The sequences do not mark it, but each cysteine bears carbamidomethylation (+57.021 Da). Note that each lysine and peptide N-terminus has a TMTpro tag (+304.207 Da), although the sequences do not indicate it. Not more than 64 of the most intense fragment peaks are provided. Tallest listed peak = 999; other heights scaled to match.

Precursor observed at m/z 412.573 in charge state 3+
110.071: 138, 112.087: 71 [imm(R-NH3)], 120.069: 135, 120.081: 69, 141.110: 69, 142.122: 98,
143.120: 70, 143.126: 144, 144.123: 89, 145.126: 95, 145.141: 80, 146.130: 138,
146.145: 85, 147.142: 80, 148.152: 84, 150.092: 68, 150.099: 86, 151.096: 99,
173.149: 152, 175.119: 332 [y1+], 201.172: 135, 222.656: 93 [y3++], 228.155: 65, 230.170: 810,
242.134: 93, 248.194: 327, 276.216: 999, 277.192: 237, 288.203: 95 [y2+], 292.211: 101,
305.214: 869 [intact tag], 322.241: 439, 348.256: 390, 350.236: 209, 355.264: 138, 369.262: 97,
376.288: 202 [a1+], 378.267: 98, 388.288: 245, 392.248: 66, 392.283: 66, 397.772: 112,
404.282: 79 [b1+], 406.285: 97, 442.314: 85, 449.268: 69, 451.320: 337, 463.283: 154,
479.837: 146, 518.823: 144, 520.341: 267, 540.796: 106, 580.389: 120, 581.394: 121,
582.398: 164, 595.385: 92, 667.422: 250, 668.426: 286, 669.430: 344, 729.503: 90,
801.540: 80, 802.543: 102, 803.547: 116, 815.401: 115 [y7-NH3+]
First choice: VSEGDRLR
Match confidence: 0.90
Elemental formula: C45[13C]7H91N15[15N]2O17
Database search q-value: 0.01
Protein: Myosin-10 (MYH10, P35580)
Residues: 1268-1275
Protein's organism: Homo sapiens
Observed mass: 1234.697 Da

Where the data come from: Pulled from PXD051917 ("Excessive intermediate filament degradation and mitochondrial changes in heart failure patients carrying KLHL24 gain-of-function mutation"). The sample was taken from Homo sapiens. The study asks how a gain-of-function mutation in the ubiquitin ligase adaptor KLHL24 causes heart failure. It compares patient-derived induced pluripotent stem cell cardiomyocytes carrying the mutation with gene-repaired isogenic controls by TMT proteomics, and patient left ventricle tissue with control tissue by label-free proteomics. Proteolytic enzyme: trypsin. Spectra from Orbitrap Exploris 480, fragmentation method HCD.